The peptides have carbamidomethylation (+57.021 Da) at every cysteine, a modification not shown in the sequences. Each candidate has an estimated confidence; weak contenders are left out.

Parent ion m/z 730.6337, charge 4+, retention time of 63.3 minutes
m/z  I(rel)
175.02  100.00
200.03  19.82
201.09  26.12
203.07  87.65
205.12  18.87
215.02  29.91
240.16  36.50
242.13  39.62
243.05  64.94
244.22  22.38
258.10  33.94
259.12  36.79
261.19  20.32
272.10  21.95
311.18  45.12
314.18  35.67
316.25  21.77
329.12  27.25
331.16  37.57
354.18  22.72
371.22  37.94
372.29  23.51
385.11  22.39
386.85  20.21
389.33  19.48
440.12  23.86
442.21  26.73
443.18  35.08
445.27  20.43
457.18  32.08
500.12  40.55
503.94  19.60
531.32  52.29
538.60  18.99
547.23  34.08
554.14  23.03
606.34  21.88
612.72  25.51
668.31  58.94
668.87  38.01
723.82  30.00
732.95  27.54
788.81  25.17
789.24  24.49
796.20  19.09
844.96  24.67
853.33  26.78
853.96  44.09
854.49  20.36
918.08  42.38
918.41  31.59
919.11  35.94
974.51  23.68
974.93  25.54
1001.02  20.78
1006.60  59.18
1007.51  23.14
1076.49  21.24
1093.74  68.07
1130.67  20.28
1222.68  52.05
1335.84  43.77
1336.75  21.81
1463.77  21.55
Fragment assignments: a2 (175.02), b2 (203.07), y2-H2O (242.13), b3 (316.25), y3 (331.16), b7++ (386.85), y4-H2O (442.21), b4 (445.27), y9++ (503.94), y5 (531.32), y16+++ (612.72), y6 (668.31), y14++ (788.81), y15++ (853.96), y16++ (918.08), y17++ (974.93), y18-H2O++ (1001.02), y9 (1006.60), y9 13C (1007.51), y10 (1093.74), y11 (1222.68), y12 (1335.84), y12 13C (1336.75), y13 (1463.77)
Ranked matches:
  AMLEAQQEALEELQLESPKLHAEAIK (99%)
Modified residues: none
Elemental formula: C127H211N33O43S
Share of listed intensity explained: 46%
Protein's organism: Homo sapiens
Precursor neutral mass: 2918.506 Da

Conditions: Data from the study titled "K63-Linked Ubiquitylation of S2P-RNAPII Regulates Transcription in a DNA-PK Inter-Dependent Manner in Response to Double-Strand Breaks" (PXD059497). Material from Homo sapiens was analysed. Recorded for this sample: strain: U2OS; material: cell lysate immunoprecipitate; treatment: neocarzinostatin; time: 2 h; antibody: S2P-RNAPII; extract: immunoprecipitation, on-bead digestion. Peptides were generated by digestion with trypsin. Instrument: Orbitrap Fusion Lumos, HCD. Fragment tolerance: 0.5 m/z.